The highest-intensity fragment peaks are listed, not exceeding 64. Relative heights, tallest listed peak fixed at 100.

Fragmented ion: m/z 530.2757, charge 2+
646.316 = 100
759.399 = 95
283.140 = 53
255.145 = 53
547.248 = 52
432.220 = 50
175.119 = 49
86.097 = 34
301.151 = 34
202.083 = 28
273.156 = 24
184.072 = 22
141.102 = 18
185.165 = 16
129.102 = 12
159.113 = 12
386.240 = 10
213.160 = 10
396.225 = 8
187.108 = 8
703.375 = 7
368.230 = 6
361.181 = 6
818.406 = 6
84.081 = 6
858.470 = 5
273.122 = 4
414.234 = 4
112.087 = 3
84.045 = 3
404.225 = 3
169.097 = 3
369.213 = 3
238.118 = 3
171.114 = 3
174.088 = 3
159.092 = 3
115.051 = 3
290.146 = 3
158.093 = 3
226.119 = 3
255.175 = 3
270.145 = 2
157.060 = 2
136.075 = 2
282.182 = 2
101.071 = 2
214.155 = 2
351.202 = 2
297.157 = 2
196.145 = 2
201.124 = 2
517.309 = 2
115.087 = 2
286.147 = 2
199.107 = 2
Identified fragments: {"Imm-L/I": 86.097, "Imm-R-NH3": 112.087, "b(2)": 115.051, "y(1)-NH3": 158.093, "internal SV-CO": 159.113, "internal SV-H2O": 169.097, "a(3)": 174.088, "y(1)": 175.119, "b(3)-H2O": 184.072, "internal VI-CO": 185.165, "internal SV": 187.108, "b(3)": 202.083, "internal VI": 213.160, "y(2)-NH3": 273.122, "a(4)": 273.156, "b(4)-H2O": 283.140, "y(2)": 290.146, "b(4)": 301.151, "y(3)": 361.181, "a(5)": 386.240, "b(5)-H2O": 396.225, "b(5)": 414.234, "y(4)": 432.220, "y(5)": 547.248, "y(6)": 646.316, "y(7)": 759.399, "y(8)": 858.470}
Proposed sequence: GGSVIVDAADR (99%)
Mods: none
Chemical formula: C43H74N14O17
Monoisotopic mass: 1058.5356 Da
Intensity explained: 80%
Bond coverage: 9 of 10
Likely interfering peptide: QLDDAITQR [z=2] - y(3) 404.225, y(4) 517.309, y(6) 703.375, y(7) 818.406

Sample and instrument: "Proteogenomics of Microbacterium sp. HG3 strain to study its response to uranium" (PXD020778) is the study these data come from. The sample is from Microbacterium sp. Recorded for this sample: strain: HG3. The enzyme used for digestion was trypsin. The instrument was Q Exactive HF.